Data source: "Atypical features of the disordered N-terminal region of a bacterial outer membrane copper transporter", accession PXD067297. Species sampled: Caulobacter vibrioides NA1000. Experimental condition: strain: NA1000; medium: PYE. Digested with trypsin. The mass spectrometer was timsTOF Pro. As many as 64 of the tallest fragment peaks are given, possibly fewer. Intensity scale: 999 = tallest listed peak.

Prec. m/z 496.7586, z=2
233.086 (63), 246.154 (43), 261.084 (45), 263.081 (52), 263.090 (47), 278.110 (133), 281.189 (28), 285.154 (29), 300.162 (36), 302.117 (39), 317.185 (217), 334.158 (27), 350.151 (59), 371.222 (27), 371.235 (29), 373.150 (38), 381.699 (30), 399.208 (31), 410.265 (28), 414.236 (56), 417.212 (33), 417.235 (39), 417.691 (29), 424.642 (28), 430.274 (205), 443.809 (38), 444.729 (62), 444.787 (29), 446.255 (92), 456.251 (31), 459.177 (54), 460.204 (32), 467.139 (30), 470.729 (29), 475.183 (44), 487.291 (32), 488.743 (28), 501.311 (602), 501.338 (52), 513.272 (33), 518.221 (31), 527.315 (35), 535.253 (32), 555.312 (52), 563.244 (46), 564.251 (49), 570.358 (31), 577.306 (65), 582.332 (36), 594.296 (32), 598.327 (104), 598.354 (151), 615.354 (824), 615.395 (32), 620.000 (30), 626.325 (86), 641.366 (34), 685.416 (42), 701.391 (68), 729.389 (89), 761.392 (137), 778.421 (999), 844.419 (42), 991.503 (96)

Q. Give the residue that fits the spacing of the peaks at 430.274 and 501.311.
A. Gap of 71.037 observed, consistent with residue mass 71.037 for alanine (A).

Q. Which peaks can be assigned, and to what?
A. 246.154 y2, 430.274 y4, 501.311 y5, 615.354 y6, 778.421 y7, 563.244 b5, 300.162 y3-NH3, 598.327 y6-NH3, 761.392 y7-NH3, 475.183 b4-NH3, 278.110 YN internal

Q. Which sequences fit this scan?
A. DVYNAIAAR
Estimated probability: 0.99

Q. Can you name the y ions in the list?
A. y2, y4, y5, y6 and y7.

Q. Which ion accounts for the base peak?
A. The peak at m/z 778.421 is y7: the last 7 residues (YNAIAAR), charge 1+.

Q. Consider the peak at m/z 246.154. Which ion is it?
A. The ion at m/z 246.154 is y2, corresponding to the last 2 residues (AR), charge 1+.